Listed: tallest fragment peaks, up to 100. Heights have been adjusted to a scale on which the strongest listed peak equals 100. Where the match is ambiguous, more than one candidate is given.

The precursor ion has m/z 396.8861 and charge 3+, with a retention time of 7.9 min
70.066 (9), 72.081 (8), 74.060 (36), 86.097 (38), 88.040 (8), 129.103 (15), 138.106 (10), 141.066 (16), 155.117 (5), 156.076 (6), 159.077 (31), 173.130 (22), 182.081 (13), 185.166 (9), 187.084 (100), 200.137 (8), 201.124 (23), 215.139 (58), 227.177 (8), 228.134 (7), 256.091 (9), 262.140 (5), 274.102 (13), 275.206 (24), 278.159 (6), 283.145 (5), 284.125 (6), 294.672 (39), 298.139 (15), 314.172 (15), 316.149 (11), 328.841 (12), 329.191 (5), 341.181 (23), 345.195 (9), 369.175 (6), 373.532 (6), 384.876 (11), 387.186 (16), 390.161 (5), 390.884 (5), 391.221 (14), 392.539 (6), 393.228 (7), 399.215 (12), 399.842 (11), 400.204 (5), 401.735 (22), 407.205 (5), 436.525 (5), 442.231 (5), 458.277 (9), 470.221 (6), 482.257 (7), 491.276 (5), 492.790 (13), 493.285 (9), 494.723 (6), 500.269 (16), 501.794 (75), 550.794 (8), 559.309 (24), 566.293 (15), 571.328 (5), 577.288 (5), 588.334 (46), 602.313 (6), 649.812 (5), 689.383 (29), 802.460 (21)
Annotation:
74.060	y1^2 +K
275.206	y2 +K
138.106	y2^2
491.276	y4 +TD
588.334	y5 +P
294.672	y5^2
689.383	y6 +T
345.195	y6^2
802.460	y7 +I
401.735	y7^2
458.277	y8^2 +L
501.794	y9^2 +S
559.309	y10^2 +D
274.102	b3 +ADS
387.186	b4 +L
500.269	b5 +I
129.103	y1-H2O
393.228	y7-NH3^2
492.790	y9-H2O^2
493.285	y9-NH3^2
550.794	y10-NH3^2
256.091	b3-H2O
369.175	b4-H2O
482.257	b5-H2O
159.077	a2
390.884	precursor-H2O^3
201.124	SL internal
215.139	IT internal
227.177	LI internal
298.139	DSL-H2O internal
316.149	DSL internal
442.231	PTDK internal
70.066	P immonium
86.097	L/I immonium
88.040	D immonium
What it could be:
  ADSLITPTDKK	almost certain, 99%
Mods: none
Calculated monoisotopic mass: 1187.6398 Da
Precursor mass error: -2.8 ppm
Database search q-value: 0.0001
Species: Methylotuvimicrobium alcaliphilum
Observed mass: 1187.636 Da
Order taken from the database: T8-D9

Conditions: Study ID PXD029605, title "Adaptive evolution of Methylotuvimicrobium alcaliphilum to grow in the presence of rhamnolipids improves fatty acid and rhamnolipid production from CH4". The sample was sourced from Methylotuvimicrobium alcaliphilum 20Z. Sample details: material: cells; medium: Pi medium with methane. The sample was digested using trypsin. The mass spectrometer used for acquisition was 6550 iFunnel Q-TOF LC/MS.